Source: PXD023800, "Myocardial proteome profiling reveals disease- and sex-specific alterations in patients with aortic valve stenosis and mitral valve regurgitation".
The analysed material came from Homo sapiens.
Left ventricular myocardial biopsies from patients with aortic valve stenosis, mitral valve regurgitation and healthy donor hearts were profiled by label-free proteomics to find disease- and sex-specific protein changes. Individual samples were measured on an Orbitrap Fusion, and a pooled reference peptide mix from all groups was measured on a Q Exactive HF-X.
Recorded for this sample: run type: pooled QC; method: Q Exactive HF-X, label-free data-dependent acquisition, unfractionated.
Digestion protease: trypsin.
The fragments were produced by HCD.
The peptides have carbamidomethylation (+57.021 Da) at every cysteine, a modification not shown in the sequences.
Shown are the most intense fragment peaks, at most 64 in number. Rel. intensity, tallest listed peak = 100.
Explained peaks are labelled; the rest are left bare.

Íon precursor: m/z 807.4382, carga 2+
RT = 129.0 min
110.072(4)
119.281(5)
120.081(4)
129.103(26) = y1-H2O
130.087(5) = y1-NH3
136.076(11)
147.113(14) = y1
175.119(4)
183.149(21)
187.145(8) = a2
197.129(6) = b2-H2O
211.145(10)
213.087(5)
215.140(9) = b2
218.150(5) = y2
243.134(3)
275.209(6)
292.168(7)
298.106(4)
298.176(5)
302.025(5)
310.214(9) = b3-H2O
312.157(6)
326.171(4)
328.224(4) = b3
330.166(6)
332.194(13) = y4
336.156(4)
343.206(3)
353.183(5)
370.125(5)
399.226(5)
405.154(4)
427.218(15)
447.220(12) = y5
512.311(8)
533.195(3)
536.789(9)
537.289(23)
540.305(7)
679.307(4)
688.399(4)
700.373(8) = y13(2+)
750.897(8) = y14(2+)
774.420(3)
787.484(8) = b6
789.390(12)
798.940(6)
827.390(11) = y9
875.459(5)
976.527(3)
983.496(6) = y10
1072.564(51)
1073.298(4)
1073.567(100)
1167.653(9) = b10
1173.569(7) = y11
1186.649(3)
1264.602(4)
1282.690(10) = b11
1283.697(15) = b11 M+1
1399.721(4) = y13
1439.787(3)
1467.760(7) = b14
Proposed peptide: ITLLW[+3.9949]RPPADDGGAK (fairly confident)
Chemical formula: C72H116N20O22
Calculated monoisotopic mass: 1612.8573 Da
Error: +2.8 ppm
Share of listed intensity explained: 33%
Bonds covered: 10 of 14
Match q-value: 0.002
Stretches of unproven order: P7-D10